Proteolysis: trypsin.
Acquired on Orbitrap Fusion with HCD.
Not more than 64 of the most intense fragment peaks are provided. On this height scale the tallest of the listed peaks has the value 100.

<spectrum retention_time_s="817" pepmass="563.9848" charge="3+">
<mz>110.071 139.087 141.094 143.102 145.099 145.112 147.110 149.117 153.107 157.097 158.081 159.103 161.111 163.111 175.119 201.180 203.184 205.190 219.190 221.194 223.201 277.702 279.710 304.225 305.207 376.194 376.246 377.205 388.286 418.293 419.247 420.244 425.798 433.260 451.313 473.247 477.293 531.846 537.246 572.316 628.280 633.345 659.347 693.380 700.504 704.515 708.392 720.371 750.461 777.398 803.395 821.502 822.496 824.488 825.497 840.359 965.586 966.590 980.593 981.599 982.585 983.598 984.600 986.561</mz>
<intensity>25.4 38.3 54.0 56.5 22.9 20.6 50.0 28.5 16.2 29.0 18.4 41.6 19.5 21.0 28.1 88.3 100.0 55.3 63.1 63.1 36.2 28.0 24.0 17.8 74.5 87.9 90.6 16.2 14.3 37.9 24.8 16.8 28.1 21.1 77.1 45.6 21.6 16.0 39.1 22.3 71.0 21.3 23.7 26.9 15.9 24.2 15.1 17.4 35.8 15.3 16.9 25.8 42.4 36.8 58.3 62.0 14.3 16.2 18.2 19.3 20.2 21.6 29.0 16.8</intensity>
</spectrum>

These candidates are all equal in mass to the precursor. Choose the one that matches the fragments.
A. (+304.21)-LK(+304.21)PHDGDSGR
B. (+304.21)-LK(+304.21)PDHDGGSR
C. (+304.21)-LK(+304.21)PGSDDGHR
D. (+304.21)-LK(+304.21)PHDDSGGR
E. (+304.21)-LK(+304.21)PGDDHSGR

The answer is B. Number of matched b and y ions: 4 for A, 7 for B, 4 for C, 5 for D and 4 for E.

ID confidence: 0.98
Explained peaks: 110.071 -> imm H | 175.119 -> y1 | 376.194 -> y4 | 418.293 -> b1 | 425.798 -> b2++ | 531.846 -> b4++ | 628.280 -> y6 | 840.359 -> y8